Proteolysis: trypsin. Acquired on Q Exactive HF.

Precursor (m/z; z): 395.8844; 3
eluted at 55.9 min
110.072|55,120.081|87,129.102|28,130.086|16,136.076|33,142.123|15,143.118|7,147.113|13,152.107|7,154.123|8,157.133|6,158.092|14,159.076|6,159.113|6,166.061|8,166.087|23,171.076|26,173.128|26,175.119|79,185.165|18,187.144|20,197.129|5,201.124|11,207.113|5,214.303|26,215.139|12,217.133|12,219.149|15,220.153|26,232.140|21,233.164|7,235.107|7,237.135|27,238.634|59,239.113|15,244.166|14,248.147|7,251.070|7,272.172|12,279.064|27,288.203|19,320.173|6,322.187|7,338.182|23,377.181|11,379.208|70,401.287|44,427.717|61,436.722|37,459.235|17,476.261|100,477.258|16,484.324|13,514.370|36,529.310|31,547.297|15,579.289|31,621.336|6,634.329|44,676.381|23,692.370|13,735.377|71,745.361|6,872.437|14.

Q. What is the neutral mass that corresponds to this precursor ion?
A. The calculation (m/z − 1.00728) × 3 returns 1184.631 Da.

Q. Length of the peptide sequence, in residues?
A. Its length is 11 residues.

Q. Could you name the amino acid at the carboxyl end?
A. Arginine, R.

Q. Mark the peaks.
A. 476.26 = y4, 120.08 = imm. F, 175.12 = y1, 735.38 = y7, 379.21 = y3, 427.72 = y8-H2O^2+, 238.63 = y4^2+, 110.07 = imm. H, 634.33 = y6, 436.72 = y8^2+, 237.14 = internal-VH, 173.13 = internal-TV-CO, 338.18 = internal-TVH, 232.14 = y2, 187.14 = a2, 459.24 = y4-NH3, 239.11 = internal-HT, 547.30 = y5, 158.09 = y1-NH3, 872.44 = y8, 692.37 = b7-H2O, 215.14 = b2, 217.13 = b4-H2O^2+, 201.12 = internal-TV, 621.34 = b6-H2O, 320.17 = b6^2+, 159.08 = internal-SA, 197.13 = b2-H2O

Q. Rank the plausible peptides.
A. LTVHTSAPFGR
Reliability: near certain, 99%